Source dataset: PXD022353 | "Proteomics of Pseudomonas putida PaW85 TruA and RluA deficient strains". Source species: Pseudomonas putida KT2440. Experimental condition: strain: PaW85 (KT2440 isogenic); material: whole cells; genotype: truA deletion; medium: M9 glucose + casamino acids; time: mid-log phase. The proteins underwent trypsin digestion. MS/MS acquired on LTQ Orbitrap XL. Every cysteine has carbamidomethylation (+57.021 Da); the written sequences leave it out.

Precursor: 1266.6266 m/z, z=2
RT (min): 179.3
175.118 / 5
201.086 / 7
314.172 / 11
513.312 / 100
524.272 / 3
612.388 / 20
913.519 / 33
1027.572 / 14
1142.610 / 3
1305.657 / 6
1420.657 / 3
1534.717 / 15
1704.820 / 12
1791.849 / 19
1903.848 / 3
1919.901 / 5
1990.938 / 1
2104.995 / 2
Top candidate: AELLNAQSGINDYDNPGFVPLQR selected as M+1 90%
Modifications: none | Formula: C111H171N31O37 | Theoretical neutral mass: 2530.2452 Da | Intensity explained: 98%
Peak identities: {"175.118": "y1", "201.086": "b2", "314.172": "b3", "513.312": "y4", "524.272": "b5-NH3", "612.388": "y5", "913.519": "y8", "1027.572": "y9", "1142.610": "y10", "1305.657": "y11", "1534.717": "y13", "1704.820": "y15", "1791.849": "y16", "1919.901": "b18", "1990.938": "y18", "2104.995": "y19"}